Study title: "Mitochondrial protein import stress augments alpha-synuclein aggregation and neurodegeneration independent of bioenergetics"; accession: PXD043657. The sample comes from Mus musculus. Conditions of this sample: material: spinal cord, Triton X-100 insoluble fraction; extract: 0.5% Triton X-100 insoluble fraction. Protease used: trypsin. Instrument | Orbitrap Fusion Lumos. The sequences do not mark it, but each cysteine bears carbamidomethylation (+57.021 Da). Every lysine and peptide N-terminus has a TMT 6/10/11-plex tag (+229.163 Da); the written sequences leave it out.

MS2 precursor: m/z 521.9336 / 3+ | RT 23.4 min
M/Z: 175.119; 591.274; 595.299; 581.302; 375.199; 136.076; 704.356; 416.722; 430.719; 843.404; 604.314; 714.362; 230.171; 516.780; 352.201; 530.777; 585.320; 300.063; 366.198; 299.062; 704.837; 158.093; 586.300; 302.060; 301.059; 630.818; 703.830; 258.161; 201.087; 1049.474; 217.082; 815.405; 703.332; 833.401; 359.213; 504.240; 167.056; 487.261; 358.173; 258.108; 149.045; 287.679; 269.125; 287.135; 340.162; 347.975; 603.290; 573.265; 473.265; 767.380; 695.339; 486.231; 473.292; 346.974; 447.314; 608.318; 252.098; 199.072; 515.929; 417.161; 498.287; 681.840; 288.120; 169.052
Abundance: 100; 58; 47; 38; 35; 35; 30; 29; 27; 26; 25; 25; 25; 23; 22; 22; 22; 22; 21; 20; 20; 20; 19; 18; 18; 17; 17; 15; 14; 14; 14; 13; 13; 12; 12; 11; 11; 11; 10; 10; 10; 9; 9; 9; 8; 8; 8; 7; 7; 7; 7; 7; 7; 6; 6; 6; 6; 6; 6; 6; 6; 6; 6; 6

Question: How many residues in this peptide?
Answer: The peptide has 11 residues.

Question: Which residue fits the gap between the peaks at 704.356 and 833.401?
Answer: The gap is 129.045, which matches glutamate (E), residue mass 129.043.

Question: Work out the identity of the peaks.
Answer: 158.09 y1-NH3 | 175.12 y1 | 199.07 int SE-H2O | 201.09 int EA | 217.08 int SE | 230.17 cleaved tag | 258.16 b2^2 | 287.14 y2-NH3 | 288.12 int SEA | 358.17 y3-NH3 | 359.21 b1 | 366.20 b4^2 | 375.20 y3 | 417.16 int SEAE | 430.72 b5^2 | 486.23 y4-H2O | 487.26 b6^2 | 498.29 b2-NH3 | 504.24 y4 | 515.93 p-H2O^3 | 530.78 b7^2 | 573.27 y5-H2O | 585.32 b3-NH3 | 591.27 y5 | 595.30 b8^2 | 603.29 y10^2 | 630.82 b9^2 | 695.34 b10^2 | 704.36 y6 | 714.36 b4-NH3 | 833.40 y7 | 843.40 b5-NH3 | 1049.47 y9

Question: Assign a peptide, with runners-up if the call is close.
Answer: ERSEELSEAER
Estimated confidence: 0.99

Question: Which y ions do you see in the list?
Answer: y1, y3, y4, y5, y6, y7, y9 and y10.

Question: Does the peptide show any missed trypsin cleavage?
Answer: 1 altogether: after R2.

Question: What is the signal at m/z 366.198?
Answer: Peak m/z 366.198 -> b4^2: the first 4 residues (ERSE), charge 2+.